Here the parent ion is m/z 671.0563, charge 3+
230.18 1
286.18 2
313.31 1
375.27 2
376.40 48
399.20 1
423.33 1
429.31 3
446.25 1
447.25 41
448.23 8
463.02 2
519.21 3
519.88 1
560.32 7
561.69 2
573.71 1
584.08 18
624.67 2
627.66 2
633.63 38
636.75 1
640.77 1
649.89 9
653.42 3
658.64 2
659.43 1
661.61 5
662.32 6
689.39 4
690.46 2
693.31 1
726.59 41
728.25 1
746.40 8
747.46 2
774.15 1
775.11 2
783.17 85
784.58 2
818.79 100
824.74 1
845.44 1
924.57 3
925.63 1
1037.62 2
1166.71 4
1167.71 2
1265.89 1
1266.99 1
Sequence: [+229.1629]-FYK[+42.0106]DVLEVGELAK[+229.1629] 99%
Modified residues: a TMT 6/10/11-plex tag on the N-terminus, acetylation on K3 and a TMT 6/10/11-plex tag on K13; Formula: C89[13C]8H153N17[15N]2O26; Mass error: +1.4 ppm; Protein match: N-alpha-acetyltransferase 50 (NAA50, Q9GZZ1); Location: 35-47; Organism: Homo sapiens; Precursor neutral mass: 2010.147 Da; Residues the ladder does not order: F1-V5
Matched peaks: 818.79 b12++, 783.17 b11++, 376.40 y1, 726.59 b10++, 447.25 y2, 633.63 b8++, 584.08 b7++, 448.23 y2 iso1, 746.40 y5, 560.32 y3, 662.32 b9++, 689.39 y4, 1166.71 b7, 429.31 y2-H2O, 519.21 b6++, 924.57 b5, 1167.71 b7 iso1, 747.46 y5 iso1, 690.46 y4 iso1, 925.63 b5 iso1

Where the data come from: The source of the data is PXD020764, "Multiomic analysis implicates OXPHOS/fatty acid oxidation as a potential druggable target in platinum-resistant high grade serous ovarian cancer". The sample was taken from Homo sapiens. Proteolysis: trypsin. MS/MS on Orbitrap Fusion, fragmentation by CID. Expect fragment mass errors of up to 0.5 m/z.